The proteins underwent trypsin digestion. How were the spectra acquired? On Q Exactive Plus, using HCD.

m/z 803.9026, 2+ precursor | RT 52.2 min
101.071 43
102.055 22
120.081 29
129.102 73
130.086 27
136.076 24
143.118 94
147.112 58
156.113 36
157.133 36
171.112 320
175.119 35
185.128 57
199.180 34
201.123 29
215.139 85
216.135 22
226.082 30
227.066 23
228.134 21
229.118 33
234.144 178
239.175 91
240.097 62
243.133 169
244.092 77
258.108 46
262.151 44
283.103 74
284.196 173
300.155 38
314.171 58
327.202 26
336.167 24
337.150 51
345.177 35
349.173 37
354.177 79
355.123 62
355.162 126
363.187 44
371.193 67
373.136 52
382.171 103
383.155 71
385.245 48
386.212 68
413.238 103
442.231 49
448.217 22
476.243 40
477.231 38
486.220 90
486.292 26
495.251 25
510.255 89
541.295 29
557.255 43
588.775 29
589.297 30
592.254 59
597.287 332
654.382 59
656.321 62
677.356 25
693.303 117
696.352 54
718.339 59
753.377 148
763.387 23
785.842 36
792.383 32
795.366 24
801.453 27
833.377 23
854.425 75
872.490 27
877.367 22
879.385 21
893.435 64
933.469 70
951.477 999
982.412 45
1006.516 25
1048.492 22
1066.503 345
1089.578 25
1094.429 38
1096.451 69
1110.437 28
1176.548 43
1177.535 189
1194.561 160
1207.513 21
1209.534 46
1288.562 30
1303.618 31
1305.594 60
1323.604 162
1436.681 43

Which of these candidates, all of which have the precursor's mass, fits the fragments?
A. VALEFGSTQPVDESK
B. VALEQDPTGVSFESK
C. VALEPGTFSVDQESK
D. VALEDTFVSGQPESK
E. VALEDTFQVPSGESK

B (VALEQDPTGVSFESK). Matched b and y ion counts: 10 for A, 19 for B, 10 for C, 9 for D and 9 for E.

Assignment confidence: 0.99
Identified fragments:
147.112  y1
234.144  y2
363.187  y3
510.255  y4
597.287  y5
696.352  y6
951.477  y9
476.243  y9(2+)
1066.503  y10
1194.561  y11
1323.604  y12
1436.681  y13
171.112  b2
284.196  b3
413.238  b4
541.295  b5
656.321  b6
753.377  b7
854.425  b8
129.102  y1-H2O
130.086  y1-NH3
216.135  y2-H2O
345.177  y3-H2O
933.469  y9-H2O
1048.492  y10-H2O
1176.548  y11-H2O
1177.535  y11-NH3
588.775  y11-H2O(2+)
1305.594  y12-H2O
893.435  b9-H2O
143.118  a2
385.245  a4
157.133  internal AL-CO
185.128  internal AL
215.139  internal LE-CO
240.097  internal EQ-H2O
243.133  internal LE
244.092  internal QD
258.108  internal EQ
314.171  internal ALE
355.123  internal EQD-H2O
371.193  internal LEQ
373.136  internal EQD
442.231  internal ALEQ
486.220  internal LEQD
589.297  internal PTGVSF
101.071  immonium Q
102.055  immonium E
120.081  immonium F